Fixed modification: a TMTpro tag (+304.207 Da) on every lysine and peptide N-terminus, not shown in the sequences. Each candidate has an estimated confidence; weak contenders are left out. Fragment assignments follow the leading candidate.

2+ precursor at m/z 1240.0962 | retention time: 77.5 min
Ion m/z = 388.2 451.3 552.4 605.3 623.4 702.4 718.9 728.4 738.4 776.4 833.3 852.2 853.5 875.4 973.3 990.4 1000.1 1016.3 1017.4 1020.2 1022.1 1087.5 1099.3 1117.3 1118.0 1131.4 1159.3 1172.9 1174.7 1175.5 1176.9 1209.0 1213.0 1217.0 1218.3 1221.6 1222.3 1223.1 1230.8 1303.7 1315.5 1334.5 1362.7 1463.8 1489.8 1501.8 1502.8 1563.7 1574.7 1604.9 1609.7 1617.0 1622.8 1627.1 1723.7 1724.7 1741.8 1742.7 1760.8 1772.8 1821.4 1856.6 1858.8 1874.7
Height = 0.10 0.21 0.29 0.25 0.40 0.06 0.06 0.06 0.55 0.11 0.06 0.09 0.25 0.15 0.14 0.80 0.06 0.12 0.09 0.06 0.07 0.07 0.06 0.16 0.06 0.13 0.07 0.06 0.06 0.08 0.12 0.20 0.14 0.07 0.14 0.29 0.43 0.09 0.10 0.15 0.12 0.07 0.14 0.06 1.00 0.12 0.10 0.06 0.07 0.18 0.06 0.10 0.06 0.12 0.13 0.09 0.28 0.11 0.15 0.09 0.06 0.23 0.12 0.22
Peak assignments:
  451.3 y(1) +K
  552.4 y(2) +T
  623.4 y(3) +A
  738.4 y(4) +D
  853.5 y(5) +D
  1016.3 y(6) +Y
  1117.3 y(7) +T
  1303.7 y(8) +W
  1489.8 y(10) +GE
  1604.9 y(11) +D
  1760.8 y(13) +GV
  1874.7 y(14) +N
  605.3 b(3) +AND
  776.4 b(5) +NG
  875.4 b(6) +V
  990.4 b(7) +D
  1362.7 b(10) +GEW
  1463.8 b(11) +T
  1741.8 b(13) +YD
  702.4 b(4)-NH3
  973.3 b(7)-NH3
  1159.3 b(9)-NH3
  1609.7 b(12)-NH3
  1723.7 b(13)-H2O
  1334.5 a(10)
  1017.4 y(6) isotope
  1742.7 b(13) isotope
Top candidate: ANDNGVDGEWTYDDATK, 99%
Calculated mass: 2478.1796 Da
Precursor mass error: -0.7 ppm
Explained intensity: 61%
Organism: Streptococcus sp.
Order not fixed by the main ion series: A1-D3, G8-E9

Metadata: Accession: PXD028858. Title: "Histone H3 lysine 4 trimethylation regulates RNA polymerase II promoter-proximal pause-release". The sample was sourced from Mus musculus. Recorded for this sample: strain: E14 embryonic stem cells, DPY30-mAID; material: cells; extract: immunoprecipitate; mixed conditions: vehicle (DMSO) 0 h and auxin 8 h; anti-RNA polymerase II and IgG control pull-downs. The proteins underwent trypsin digestion. How were the spectra acquired? On Orbitrap Fusion Lumos, using CID. The fragment scans are low resolution (about ±0.5 m/z).